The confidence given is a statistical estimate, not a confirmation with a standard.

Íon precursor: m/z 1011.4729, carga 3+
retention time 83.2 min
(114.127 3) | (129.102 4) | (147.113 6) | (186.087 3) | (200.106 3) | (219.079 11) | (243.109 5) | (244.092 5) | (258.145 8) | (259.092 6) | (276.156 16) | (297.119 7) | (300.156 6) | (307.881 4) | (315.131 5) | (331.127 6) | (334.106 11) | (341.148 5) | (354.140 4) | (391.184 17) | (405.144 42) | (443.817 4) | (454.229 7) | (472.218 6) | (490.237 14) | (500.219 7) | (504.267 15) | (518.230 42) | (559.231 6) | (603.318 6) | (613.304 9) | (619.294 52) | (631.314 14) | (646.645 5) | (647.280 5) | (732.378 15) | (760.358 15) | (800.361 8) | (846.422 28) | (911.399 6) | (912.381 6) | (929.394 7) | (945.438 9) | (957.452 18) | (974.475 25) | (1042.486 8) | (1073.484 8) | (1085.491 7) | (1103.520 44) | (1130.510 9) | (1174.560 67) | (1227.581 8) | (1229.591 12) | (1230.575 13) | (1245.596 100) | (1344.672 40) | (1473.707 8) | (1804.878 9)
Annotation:
m/z 147.113: y1+
m/z 276.156: y2+
m/z 391.184: y3+
m/z 504.267: y4+
m/z 619.294: y5+
m/z 732.378: y6+
m/z 846.422: y7+
m/z 974.475: y8+
m/z 1103.520: y9+
m/z 1174.560: y10+
m/z 1245.596: y11+
m/z 1344.672: y12+
m/z 1473.707: y13+
m/z 219.079: b2+
m/z 334.106: b3+
m/z 405.144: b4+
m/z 518.230: b5+
m/z 631.314: b6+
m/z 760.358: b7+
m/z 945.438: b9+
m/z 1073.484: b10+
m/z 1130.510: b11+
m/z 1229.591: b12+
m/z 129.102: y1-H2O+
m/z 258.145: y2-H2O+
m/z 957.452: y8-NH3+
m/z 1227.581: y11-H2O+
m/z 341.148: b4-CH4SO+
m/z 454.229: b5-CH4SO+
m/z 500.219: b5-H2O+
m/z 613.304: b6-H2O+
m/z 490.237: a5+
m/z 603.318: a6+
m/z 186.087: int(GQ)
m/z 243.109: int(QN)
m/z 244.092: int(NE)
m/z 259.092: int(EE)
m/z 297.119: int(EGQ-H2O)
m/z 300.156: int(DAI)
m/z 315.131: int(EGQ)
m/z 331.127: int(SNE)
Peptide call: M(+15.99)ADAILEGQQGVSNEEVAAEQNIDLDEK - 99%
PTMs: oxidation on M1
Elemental formula: C124H202N34O52S
Precursor mass error: +1.3 ppm
Share of listed intensity explained: 88%
Backbone bonds with an ion: 23 of 27
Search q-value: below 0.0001
Organism: Staphylococcus aureus
Neutral mass: 3031.397 Da

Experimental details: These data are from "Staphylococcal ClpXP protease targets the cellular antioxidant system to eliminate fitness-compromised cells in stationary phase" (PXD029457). The sample was taken from Staphylococcus aureus. Proteins were subjected to digestion with trypsin. Acquired on Orbitrap Fusion Lumos.